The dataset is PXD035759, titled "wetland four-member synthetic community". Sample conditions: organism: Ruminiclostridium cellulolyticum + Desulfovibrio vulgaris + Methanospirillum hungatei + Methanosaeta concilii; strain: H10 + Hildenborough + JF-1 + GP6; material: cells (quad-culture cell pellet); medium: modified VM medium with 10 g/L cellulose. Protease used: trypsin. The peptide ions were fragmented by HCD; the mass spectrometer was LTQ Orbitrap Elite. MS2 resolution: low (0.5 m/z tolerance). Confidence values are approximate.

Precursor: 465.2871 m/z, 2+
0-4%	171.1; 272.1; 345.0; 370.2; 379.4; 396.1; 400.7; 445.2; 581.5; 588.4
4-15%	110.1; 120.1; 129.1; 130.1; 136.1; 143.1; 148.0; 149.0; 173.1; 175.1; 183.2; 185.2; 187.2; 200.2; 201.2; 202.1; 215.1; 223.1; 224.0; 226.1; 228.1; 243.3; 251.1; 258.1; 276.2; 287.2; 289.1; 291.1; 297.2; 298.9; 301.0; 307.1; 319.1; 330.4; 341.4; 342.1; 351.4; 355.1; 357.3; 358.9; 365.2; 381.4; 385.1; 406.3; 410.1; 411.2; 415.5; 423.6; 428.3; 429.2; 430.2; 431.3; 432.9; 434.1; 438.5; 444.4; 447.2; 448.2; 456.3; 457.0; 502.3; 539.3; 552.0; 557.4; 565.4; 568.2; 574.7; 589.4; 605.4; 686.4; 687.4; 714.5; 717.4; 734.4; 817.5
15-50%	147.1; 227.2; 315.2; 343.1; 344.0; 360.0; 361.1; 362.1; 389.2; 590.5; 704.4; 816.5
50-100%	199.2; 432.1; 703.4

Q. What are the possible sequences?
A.
#1 LINSILEK (confidence 0.99)

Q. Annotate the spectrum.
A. 129.1 is y1-H2O | 147.1 is y1 | 199.2 is a2 | 227.2 is b2 | 258.1 is y2-H2O | 276.2 is y2 | 389.2 is y3 | 411.2 is b4-NH3 | 428.3 is b4 | 502.3 is y4 | 589.4 is y5 | 686.4 is y6-NH3 | 687.4 is y6-NH3+i | 703.4 is y6 | 704.4 is y6+i | 816.5 is y7 | 817.5 is y7+i

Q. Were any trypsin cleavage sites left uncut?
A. There are none.

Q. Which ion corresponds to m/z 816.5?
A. m/z 816.5 is y7: the last 7 residues (INSILEK), charge 1+.

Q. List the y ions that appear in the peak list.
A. y1, y2, y3, y4, y5, y6 and y7.